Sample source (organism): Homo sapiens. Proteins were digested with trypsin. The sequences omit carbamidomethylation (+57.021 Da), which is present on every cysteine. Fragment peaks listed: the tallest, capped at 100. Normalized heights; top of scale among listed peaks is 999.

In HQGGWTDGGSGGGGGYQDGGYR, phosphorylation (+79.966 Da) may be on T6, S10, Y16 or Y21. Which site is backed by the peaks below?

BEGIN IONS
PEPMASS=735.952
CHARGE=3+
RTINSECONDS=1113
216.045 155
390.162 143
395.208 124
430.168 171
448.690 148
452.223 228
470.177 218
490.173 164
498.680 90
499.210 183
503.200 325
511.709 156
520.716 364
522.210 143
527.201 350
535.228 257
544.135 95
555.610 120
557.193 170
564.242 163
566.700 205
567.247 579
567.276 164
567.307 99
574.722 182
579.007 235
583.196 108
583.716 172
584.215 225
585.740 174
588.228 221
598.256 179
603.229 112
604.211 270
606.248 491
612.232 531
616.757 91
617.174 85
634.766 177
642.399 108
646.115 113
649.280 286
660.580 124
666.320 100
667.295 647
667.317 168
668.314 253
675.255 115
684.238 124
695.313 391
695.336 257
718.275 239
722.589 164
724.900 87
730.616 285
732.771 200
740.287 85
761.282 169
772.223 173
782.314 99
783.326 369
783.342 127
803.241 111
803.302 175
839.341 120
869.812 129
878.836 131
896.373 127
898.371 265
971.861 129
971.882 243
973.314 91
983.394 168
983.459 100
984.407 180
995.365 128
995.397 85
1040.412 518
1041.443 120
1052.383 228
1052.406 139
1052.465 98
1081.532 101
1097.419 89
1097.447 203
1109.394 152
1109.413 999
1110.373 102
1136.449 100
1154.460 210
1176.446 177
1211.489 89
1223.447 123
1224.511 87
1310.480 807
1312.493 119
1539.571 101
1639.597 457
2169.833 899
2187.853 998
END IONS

The observation of y5 at 567.247, y6 at 695.313 and b17 at 1639.597 is consistent with Y16 and inconsistent with Y21. The modification must be on Y16, not on S10, to fit y12^2 at 612.232, b11 at 1040.412 and y10 at 1109.413. On the basis of b6 at 667.295, y10 at 1109.413 and y13 at 1310.480, the site that fits is Y16, not T6. Y16 is the modified position, so the peptide reads HQGGWTDGGSGGGGGY[Phospho]QDGGYR.

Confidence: confident
Explained peaks: 395.208 is y3, 448.690 is b9^2, 452.223 is y4, 511.709 is b11-H2O^2, 520.716 is b11^2, 567.247 is y5, 574.722 is y11-H2O^2, 583.716 is y11^2, 584.215 is y11^2 13C, 603.229 is y12-H2O^2, 606.248 is b14^2, 612.232 is y12^2, 634.766 is b15^2, 649.280 is b6-H2O, 667.295 is b6, 675.255 is y14-H2O^2, 695.313 is y6, 761.282 is y16-H2O^2, 782.314 is b7, 839.341 is b8, 896.373 is b9, 983.394 is b10, 995.365 is y8, 1040.412 is b11, 1052.383 is y9, 1097.447 is b12, 1109.413 is y10, 1136.449 is b13-H2O, 1154.460 is b13, 1211.489 is b14, 1223.447 is y12, 1310.480 is y13, 1539.571 is y16, 1639.597 is b17